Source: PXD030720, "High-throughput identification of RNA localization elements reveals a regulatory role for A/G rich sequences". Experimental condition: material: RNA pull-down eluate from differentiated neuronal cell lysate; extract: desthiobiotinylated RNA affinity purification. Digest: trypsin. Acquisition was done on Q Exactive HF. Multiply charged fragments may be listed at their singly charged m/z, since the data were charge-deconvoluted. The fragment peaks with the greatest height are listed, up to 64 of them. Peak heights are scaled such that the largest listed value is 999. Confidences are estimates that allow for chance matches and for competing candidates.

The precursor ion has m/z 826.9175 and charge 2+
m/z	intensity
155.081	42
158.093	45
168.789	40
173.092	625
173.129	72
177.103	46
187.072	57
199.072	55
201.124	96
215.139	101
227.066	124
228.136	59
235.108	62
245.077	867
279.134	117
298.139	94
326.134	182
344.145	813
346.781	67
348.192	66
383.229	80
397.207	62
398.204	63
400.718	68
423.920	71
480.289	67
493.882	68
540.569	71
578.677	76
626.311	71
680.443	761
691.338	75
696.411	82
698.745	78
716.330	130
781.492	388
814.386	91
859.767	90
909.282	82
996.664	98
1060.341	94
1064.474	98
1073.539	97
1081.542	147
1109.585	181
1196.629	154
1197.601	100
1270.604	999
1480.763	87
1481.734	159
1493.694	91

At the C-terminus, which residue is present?
The residue is proline (P).

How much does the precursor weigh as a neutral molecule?
The expression (m/z − 1.00728) × 2 evaluates to 1651.820 Da.

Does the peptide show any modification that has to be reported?
None.

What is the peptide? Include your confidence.
EDVLSFIQSHNPLGP, probability 99%

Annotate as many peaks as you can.
y2 (173.09) | y4 (383.23) | y10 (1109.59) | b2 (245.08) | b3 (344.15) | b6 (691.34) | b11 (1270.60) | b13 (1480.76) | y2-H2O (155.08) | b2-H2O (227.07) | b3-H2O (326.13) | internal LS-CO (173.13) | internal LS (201.12) | internal SF (235.11) | internal LSF (348.19)